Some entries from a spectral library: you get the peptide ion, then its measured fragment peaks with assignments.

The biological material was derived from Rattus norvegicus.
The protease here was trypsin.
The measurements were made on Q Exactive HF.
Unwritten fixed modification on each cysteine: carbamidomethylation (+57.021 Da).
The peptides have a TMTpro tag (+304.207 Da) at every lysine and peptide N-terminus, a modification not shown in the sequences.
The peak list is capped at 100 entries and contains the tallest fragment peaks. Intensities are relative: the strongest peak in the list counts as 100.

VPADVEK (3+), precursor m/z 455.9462
110.071	3	?
120.081	1	?
136.076	3	?
141.102	2	int. PA-CO
169.097	4	int. PA
175.119	1	?
187.107	11	int. DV-CO
188.647	1	?
194.647	3	?
201.123	4	int. VE-CO
212.139	2	?
213.087	1	?
215.102	2	int. DV
226.163	4	y(1)^2+
229.118	2	int. VE
230.170	5	?
232.177	2	?
233.180	4	?
248.194	1	?
284.124	21	int. PAD
304.230	1	?
305.214	20	tag ion
323.225	2	?
337.187	3	?
376.288	20	a(1)
388.288	6	?
403.279	4	?
404.282	100	b(1)
433.271	2	?
442.273	4	?
450.316	2	?
451.319	55	y(1)
461.305	2	?
473.303	1	?
491.314	2	?
501.335	4	b(2)
544.377	2	a(3)
555.357	2	?
562.351	28	y(2)-H2O
572.372	12	b(3)
579.359	1	?
580.362	50	y(2)
592.363	1	?
620.357	9	?
653.368	1	?
663.400	1	?
673.384	2	?
679.430	5	y(3)
686.396	3	?
687.399	89	b(4)
691.394	8	?
711.447	3	?
786.467	4	b(5)
794.457	3	y(4)
Reliability: secure

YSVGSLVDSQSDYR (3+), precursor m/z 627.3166
110.071	4	?
112.087	1	immonium R-NH3
120.080	1	?
136.076	8	immonium Y
145.061	2	int. GS
155.118	1	?
158.092	3	y(1)-NH3
159.091	2	?
169.097	1	int. SV-H2O
173.128	5	int. SL-CO
175.071	2	int. DS-CO
175.119	12	y(1)
181.061	1	?
185.055	1	int. DS-H2O
185.165	4	int. LV-CO
187.107	3	int. SV
201.123	2	int. SL
203.066	2	int. DS
206.092	1	?
212.139	3	?
213.160	1	int. LV
215.102	4	int. VD
216.098	3	int. SQ
226.118	2	?
230.170	3	?
232.177	1	?
233.180	2	?
240.134	4	int. GSL-H2O
258.145	1	int. GSL
277.666	2	?
304.690	2	?
305.214	5	tag ion
313.114	3	int. DSQ-H2O
313.695	2	?
321.155	6	y(2)-NH3
323.225	4	?
327.692	3	?
328.187	1	int. LVD
331.125	2	int. DSQ
338.182	68	y(2)
385.721	1	?
400.146	2	?
404.282	4	?
418.155	1	int. DSQS
418.299	2	?
436.181	2	y(3)-NH3
437.751	1	?
440.282	4	a(1)
451.319	7	?
453.209	4	y(3)
468.277	19	b(1)
522.356	2	?
523.214	3	y(4)-NH3
527.314	2	a(2)
531.383	1	?
537.299	17	b(2)-H2O
538.351	4	?
540.241	14	y(4)
555.309	48	b(2)
567.346	3	?
636.367	13	b(3)-H2O
650.288	1	y(5)-H2O
651.271	5	y(5)-NH3
651.398	2	?
653.376	2	?
654.378	27	b(3)
668.299	10	y(5)
689.417	2	?
695.402	1	?
696.406	3	?
711.399	49	b(4)
737.321	3	y(6)-H2O
738.304	2	y(6)-NH3
750.431	5	?
752.426	1	?
755.331	57	y(6)
770.436	14	a(5)
780.420	73	b(5)-H2O
797.430	1	?
798.431	86	b(5)
835.321	1	?
852.341	15	y(7)-H2O
865.509	9	?
870.357	100	y(7)
874.495	2	?
883.521	8	a(6)
893.504	14	b(6)-H2O
911.515	25	b(6)
951.412	7	y(8)-H2O
969.426	48	y(8)
1010.581	2	b(7)
1082.511	5	y(9)
1093.712	4	?
1096.720	3	?
1125.612	1	b(8)
1169.543	2	y(10)
1226.566	4	y(11)
1253.849	9	?
1557.839	1	?
1718.975	3	?
Reliability: secure

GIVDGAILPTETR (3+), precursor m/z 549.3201
110.071	5	?
112.087	1	immonium R-NH3
116.071	1	?
120.081	4	?
136.076	7	?
158.092	2	y(1)-NH3
171.113	2	int. PT-CO
173.056	3	int. DG
175.119	7	y(1)
181.097	2	int. PT-H2O
185.092	1	?
199.108	2	int. PT
199.180	2	?
215.102	5	int. VD
230.170	2	?
231.097	1	int. TE
233.180	2	?
244.093	2	int. DGA
259.140	3	y(2)-NH3
272.124	2	int. VDG
276.166	16	y(2)
305.214	3	tag ion
310.140	2	int. PTE-H2O
323.225	3	?
328.150	2	int. PTE
362.236	8	b(1)
370.172	1	?
388.289	2	?
405.209	3	y(3)
418.298	1	?
429.197	1	int. PTET
440.283	7	?
442.273	1	?
447.325	6	a(2)
451.320	6	?
475.319	33	b(2)
506.257	11	y(4)
516.241	1	?
543.277	1	?
546.393	1	a(3)
553.309	4	?
559.283	3	?
571.315	1	?
574.388	18	b(3)
585.299	4	y(5)-H2O
586.281	6	y(5)-NH3
591.415	1	?
603.309	100	y(5)
612.331	1	?
667.352	1	?
671.378	1	?
689.415	19	b(4)
699.372	9	y(6)-NH3
716.393	32	y(6)
746.437	51	b(5)
771.469	2	?
776.447	2	?
784.463	2	?
789.479	18	a(6)
793.492	2	?
797.504	1	?
799.463	4	b(6)-H2O
812.458	5	y(7)-NH3
814.419	2	?
816.472	1	?
817.473	75	b(6)
829.477	12	y(7)
878.425	3	?
900.513	1	y(8)
902.564	2	a(7)
912.547	1	b(7)-H2O
925.542	2	?
930.557	13	b(7)
942.557	1	?
957.536	3	y(9)
991.509	1	?
1000.521	1	?
1072.562	2	y(10)
1090.689	1	?
1486.866	1	?
1489.871	1	?
Reliability: secure

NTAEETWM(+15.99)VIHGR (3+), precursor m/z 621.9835
110.071	99	immonium H
120.081	37	?
136.076	13	?
158.092	6	y(1)-NH3
159.092	76	immonium W
175.087	22	?
175.119	27	y(1)
185.103	7	y(3)^2+
213.087	7	?
219.147	6	?
230.170	42	?
232.140	29	y(2)
232.177	17	?
233.180	27	?
241.082	8	int. EE-H2O
259.093	9	int. EE
290.183	8	?
305.215	47	tag ion
323.225	62	?
348.257	21	?
352.173	14	y(3)-NH3
366.215	21	?
369.199	50	y(3)
376.252	46	?
388.288	12	?
408.260	9	?
418.298	10	?
419.258	24	b(1)
420.242	12	?
436.254	68	?
440.283	12	?
442.273	6	?
451.320	37	?
479.298	7	?
482.284	60	y(4)
492.310	8	a(2)
501.293	13	?
507.292	41	?
520.305	66	b(2)
521.347	10	?
524.319	8	?
548.373	7	?
549.336	72	?
563.348	8	a(3)
564.324	6	y(5)-NH3
573.331	6	b(3)-H2O
581.352	74	y(5)
591.342	84	b(3)
647.362	6	?
664.390	63	y(6)-CH4SO
677.416	8	?
692.392	12	a(4)
712.393	37	?
720.385	100	b(4)
728.388	28	y(6)
767.395	7	?
821.433	14	a(5)
833.442	12	?
849.426	62	b(5)
850.472	42	y(7)-CH4SO
896.456	8	?
906.444	10	?
914.465	39	y(7)
922.477	7	a(6)
932.463	44	b(6)-H2O
950.476	57	b(6)
952.526	10	?
1007.492	7	?
1015.511	17	y(8)
1054.604	6	?
1080.559	12	y(9)-CH4SO
1086.602	6	?
1090.534	7	?
1118.544	12	b(7)-H2O
1136.550	6	b(7)
1144.556	6	y(9)
1154.544	8	?
1168.624	13	?
1171.697	16	?
1179.743	8	?
1209.599	9	y(10)-CH4SO
1214.739	8	?
1223.635	13	?
1289.696	6	?
1315.692	11	?
1320.688	22	?
1392.815	6	?
1412.750	10	?
1445.822	7	?
1493.867	9	?
1552.806	36	?
1630.923	9	?
1689.903	6	?
1704.920	13	?
1708.930	52	?
1716.971	9	?
1744.962	23	?
1892.033	17	?
2128.131	6	?
2431.296	8	?
Reliability: secure